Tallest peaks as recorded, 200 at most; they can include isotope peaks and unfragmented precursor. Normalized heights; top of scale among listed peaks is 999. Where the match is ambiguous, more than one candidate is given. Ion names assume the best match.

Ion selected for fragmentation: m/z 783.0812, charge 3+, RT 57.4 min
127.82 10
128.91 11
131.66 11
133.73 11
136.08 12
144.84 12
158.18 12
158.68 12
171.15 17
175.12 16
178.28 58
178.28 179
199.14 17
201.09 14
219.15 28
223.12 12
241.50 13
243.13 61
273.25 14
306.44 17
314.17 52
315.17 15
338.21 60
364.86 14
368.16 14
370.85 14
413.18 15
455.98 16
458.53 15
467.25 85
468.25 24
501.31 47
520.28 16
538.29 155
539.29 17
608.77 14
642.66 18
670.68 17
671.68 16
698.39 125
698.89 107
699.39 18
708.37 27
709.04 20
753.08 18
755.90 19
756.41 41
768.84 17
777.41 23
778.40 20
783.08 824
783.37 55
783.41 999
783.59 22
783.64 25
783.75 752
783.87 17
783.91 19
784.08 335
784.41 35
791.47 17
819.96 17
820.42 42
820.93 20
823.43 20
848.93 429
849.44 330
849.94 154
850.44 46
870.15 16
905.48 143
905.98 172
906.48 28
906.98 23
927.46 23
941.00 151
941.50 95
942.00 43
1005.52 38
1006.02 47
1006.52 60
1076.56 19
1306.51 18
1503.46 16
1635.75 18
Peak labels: 175.12: y1 +R; 501.31: y4 +TPK; 698.39: y12++; 755.90: y13++ +D; 820.42: y14++ +E; 848.93: y15++ +G; 905.48: y16++ +I; 941.00: y17++ +A; 1005.52: y18++ +E; 670.68: y18+++; 708.37: y19+++ +L; 338.21: b3 +(-17.03)-QIL; 467.25: b4 +E; 538.29: b5 +A; 520.28: b5-H2O; 777.41: parent-NH3+++; 783.08: parent+++; 201.09: internal-EA; 243.13: internal-LE; 314.17: internal-LEA; 315.17: internal-LEA 13C; 468.25: b4 13C; 539.29: b5 13C; 698.89: y12++ 13C; 699.39: y12++ 13C2; 783.41: parent+++ 13C; 783.75: parent+++ 13C2; 784.08: parent+++ 13C3; 820.93: y14++ 13C; 849.44: y15++ 13C; 849.94: y15++ 13C2; 850.44: y15++ 13C3; 905.98: y16++ 13C; 906.48: y16++ 13C2; 906.98: y16++ 13C3; 941.50: y17++ 13C; 942.00: y17++ 13C2; 1006.02: y18++ 13C; 1006.52: y18++ 13C2
Candidates:
1. (-17.03)-QILEAIGEDPNREGLLDTPKR, probability 90%
PTMs: cyclisation to pyroglutamate on the N-terminus
Monoisotopic mass: 2346.2179 Da
Precursor mass error: +1.6 ppm
Matched intensity: 84%
Backbone bonds with an ion: 10 of 20
From protein: GTP cyclohydrolase 1 (folE, P19465)
Position in protein: 15-35
Protein's organism: Bacillus subtilis

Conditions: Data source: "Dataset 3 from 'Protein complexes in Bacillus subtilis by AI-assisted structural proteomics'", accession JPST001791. The sample comes from Bacillus subtilis subsp. subtilis str. 168. The sample: strain: 168; material: cells, soluble proteome; treatment: in-cell crosslinking with DSSO; extract: crosslinked peptides enriched by cation exchange and size exclusion chromatography. Protease: trypsin. The mass spectrometer was Orbitrap Fusion Lumos.